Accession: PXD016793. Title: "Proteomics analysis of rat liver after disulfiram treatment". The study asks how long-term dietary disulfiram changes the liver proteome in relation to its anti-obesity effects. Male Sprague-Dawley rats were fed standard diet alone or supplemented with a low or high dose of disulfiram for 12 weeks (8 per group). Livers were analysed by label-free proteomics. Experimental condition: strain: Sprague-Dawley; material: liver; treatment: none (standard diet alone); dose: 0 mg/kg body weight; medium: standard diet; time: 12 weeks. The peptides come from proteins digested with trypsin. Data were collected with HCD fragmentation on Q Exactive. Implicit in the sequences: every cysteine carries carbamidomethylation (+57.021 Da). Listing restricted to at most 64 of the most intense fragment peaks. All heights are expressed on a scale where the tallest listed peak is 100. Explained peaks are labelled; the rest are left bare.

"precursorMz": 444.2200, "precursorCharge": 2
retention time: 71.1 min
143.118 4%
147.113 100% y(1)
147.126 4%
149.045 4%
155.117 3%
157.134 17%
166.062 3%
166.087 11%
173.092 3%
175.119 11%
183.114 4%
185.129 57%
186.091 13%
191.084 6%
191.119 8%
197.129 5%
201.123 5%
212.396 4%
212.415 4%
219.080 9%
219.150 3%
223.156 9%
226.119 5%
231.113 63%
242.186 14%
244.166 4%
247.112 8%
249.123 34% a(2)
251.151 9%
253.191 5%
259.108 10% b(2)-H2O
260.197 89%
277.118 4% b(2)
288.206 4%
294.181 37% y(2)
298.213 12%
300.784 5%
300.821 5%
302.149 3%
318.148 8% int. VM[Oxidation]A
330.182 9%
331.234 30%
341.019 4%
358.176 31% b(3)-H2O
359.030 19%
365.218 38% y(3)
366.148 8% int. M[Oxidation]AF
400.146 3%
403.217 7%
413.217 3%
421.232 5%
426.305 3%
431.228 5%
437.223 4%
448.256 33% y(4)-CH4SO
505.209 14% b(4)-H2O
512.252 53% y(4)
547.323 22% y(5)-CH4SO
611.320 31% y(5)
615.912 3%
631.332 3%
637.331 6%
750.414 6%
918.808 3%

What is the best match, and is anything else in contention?
1. EFVM[Oxidation]AFK, probability 0.99

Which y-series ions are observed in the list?
y1, y2, y3, y4 and y5.